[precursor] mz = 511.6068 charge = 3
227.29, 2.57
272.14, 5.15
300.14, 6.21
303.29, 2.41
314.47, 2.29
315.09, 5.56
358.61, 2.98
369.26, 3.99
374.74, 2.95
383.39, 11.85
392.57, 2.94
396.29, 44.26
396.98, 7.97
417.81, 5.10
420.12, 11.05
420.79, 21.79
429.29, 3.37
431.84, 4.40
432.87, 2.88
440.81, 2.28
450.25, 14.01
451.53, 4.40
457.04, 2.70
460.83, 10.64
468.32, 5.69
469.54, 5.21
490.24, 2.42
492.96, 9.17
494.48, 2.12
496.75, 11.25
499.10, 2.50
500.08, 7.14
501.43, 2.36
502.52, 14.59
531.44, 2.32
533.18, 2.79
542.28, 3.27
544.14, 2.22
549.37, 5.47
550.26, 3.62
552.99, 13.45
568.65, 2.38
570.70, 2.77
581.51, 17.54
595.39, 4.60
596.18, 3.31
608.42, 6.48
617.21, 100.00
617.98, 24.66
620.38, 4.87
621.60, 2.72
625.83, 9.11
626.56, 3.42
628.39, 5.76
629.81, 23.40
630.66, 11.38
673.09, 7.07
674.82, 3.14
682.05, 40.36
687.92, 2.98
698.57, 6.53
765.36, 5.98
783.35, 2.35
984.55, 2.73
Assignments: 272.14 a2, 300.14 b2, 303.29 y3, 374.74 y7^2, 429.29 b3, 450.25 y4, 460.83 y9^2, 492.96 b9^2, 500.08 b4, 542.28 b10^2, 549.37 y5, 552.99 y11^2, 617.21 y12^2, 620.38 y6, 682.05 y13^2, 984.55 b9
Suggested sequence: (+57.02)-IEEALGDKAVFAGR
Match confidence: moderate
Alternatives: IE(+57.02)EALGDKAVFAGR (very low)
Neutral mass: 1531.799 Da

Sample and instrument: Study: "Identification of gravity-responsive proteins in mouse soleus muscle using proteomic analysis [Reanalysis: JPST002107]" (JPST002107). The sample analysed here came from Mus musculus. Proteins were proteolysed with trypsin. Instrument used: LTQ Orbitrap Elite. Fragmentation used: CID. Fragment masses are of low resolution, good to about 0.5 m/z.